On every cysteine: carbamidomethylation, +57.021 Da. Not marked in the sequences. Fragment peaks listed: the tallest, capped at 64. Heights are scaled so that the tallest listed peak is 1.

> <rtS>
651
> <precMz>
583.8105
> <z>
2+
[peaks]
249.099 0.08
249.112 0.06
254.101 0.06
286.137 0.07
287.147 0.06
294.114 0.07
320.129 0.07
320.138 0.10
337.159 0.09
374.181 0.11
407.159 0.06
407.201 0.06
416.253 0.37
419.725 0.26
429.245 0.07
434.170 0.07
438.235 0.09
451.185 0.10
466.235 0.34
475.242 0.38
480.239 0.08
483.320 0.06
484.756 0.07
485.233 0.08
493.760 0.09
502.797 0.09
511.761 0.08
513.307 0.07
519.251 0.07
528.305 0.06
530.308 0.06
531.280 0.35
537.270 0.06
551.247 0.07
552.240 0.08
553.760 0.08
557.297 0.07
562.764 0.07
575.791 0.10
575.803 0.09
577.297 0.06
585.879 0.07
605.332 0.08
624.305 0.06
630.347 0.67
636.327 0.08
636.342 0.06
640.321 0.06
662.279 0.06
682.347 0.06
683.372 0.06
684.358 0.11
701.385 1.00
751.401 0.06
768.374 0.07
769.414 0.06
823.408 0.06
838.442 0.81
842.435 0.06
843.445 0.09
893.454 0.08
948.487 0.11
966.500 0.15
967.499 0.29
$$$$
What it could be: {"SIQHAVDQLR": "secure, 99%"}
Calculated monoisotopic mass: 1165.6204 Da; Precursor mass error: -11.9 ppm; Observed mass: 1165.606 Da
Ions assigned: 286.137 AVD internal | 337.159 QHA internal | 416.253 y3 | 419.725 y7^2+ | 466.235 b4 | 475.242 y8-NH3^2+ | 531.280 y4 | 537.270 b5 | 630.347 y5 | 636.342 b6 | 683.372 y6-H2O | 684.358 y6-NH3 | 701.385 y6 | 838.442 y7 | 948.487 y8-H2O | 966.500 y8

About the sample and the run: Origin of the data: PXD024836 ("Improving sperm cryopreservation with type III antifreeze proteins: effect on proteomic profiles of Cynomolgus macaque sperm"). Recorded for this sample: organism: Macaca fascicularis; material: sperm. Protein cleavage by trypsin. The mass spectrometer was timsTOF Pro.